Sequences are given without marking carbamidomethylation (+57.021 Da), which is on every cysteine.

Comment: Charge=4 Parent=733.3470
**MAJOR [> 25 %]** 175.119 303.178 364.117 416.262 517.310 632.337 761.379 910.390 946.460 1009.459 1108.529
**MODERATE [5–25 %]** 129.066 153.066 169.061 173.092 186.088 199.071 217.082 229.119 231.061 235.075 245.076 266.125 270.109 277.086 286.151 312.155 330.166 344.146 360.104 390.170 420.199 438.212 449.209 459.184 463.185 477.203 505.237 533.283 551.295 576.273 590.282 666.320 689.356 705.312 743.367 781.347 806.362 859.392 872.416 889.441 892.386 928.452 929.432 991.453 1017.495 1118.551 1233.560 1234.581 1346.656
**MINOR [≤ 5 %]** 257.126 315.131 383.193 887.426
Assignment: HQATIDDEVVSM[Oxidation]EILDTAGQEDTIQR [confident]
Calculated monoisotopic mass: 2929.3611 Da
Source protein: Ras-related and estrogen-regulated growth inhibitor (RERG, Q96A58)
Position in protein: 45-70
Organism: Homo sapiens
Measured neutral mass: 2929.359 Da
Order not shown by the fragments: H1-Q2, A3-T4, S11-I14
Assigned peaks: 129.066 -> int. AG; 173.092 -> int. AT; 175.119 -> y1; 186.088 -> int. GQ; 199.071 -> int. DT-H2O; 217.082 -> int. DT; 229.119 -> int. ID; 231.061 -> int. DD; 235.075 -> int. SM[Oxidation]; 245.076 -> int. DE; 257.126 -> int. AGQ; 266.125 -> b2; 277.086 -> int. M[Oxidation]E; 286.151 -> y2-NH3; 303.178 -> y2; 312.155 -> int. TID-H2O; 315.131 -> int. GQE; 330.166 -> int. TID; 344.146 -> int. IDD; 360.104 -> int. DDE; 364.117 -> int. SM[Oxidation]E; 390.170 -> int. M[Oxidation]EI; 416.262 -> y3; 420.199 -> b4-H2O; 438.212 -> b4; 463.185 -> int. VSM[Oxidation]E; 477.203 -> int. SM[Oxidation]EI; 505.237 -> b9^2+; 517.310 -> y4; 533.283 -> b5-H2O; 551.295 -> b5; 632.337 -> y5; 666.320 -> b6; 743.367 -> y6-H2O; 761.379 -> y6; 781.347 -> b7; 872.416 -> y7-NH3; 889.441 -> y7; 892.386 -> b8-H2O; 910.390 -> b8; 928.452 -> y8-H2O; 929.432 -> y8-NH3; 946.460 -> y8; 991.453 -> b9-H2O; 1009.459 -> b9; 1017.495 -> y9; 1108.529 -> b10; 1118.551 -> y10; 1233.560 -> y11; 1346.656 -> y12

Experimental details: Biological source: Homo sapiens. enzyme=trypsin. Tandem mass spectra were obtained by HCD.